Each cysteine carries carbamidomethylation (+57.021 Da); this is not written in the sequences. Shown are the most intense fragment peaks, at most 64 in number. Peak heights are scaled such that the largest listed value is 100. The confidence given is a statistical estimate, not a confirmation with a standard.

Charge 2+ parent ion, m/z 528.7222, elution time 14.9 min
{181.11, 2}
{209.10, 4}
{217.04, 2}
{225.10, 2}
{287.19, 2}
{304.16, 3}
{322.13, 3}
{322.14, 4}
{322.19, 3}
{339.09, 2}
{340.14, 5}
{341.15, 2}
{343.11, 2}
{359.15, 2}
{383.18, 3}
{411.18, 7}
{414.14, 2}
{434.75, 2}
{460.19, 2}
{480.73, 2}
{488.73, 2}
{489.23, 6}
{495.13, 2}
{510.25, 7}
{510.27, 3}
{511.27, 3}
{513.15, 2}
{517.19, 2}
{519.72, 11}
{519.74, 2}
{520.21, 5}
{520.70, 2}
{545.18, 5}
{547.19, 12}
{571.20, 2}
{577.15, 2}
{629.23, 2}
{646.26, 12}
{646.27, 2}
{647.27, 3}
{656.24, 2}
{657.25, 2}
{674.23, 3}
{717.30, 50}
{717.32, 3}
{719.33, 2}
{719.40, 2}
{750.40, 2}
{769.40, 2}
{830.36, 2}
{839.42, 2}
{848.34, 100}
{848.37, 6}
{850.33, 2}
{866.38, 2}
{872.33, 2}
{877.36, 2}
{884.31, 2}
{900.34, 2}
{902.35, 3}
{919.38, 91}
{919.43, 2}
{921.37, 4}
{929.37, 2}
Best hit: HAMAVY[Phospho]ER
Probability correct: 99%
Molecular formula: C42H66N13O15PS; Calculated monoisotopic mass: 1055.4260 Da; Mass error: +3.7 ppm; Cleavages seen: 6 of 7; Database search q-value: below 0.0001; Species: Homo sapiens; Precursor neutral mass: 1055.430 Da
Annotated peaks:
848.34	y6
919.38	y7
717.30	y5
547.19	y3
646.26	y4
519.72	precursor-H2O++
411.18	b4
510.25	b5
340.14	b3
545.18	internal MAVY[Phospho]
520.21	precursor-NH3++
209.10	b2
322.13	b3-H2O
902.35	y7-NH3
383.18	a4
304.16	y2
460.19	y7++
343.11	internal VY[Phospho]
181.11	a2
359.15	y5++
629.23	y4-NH3

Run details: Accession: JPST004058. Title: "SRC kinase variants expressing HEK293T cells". The sample originates from Homo sapiens. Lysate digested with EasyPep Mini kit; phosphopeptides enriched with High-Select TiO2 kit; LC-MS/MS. The proteins had been digested by trypsin.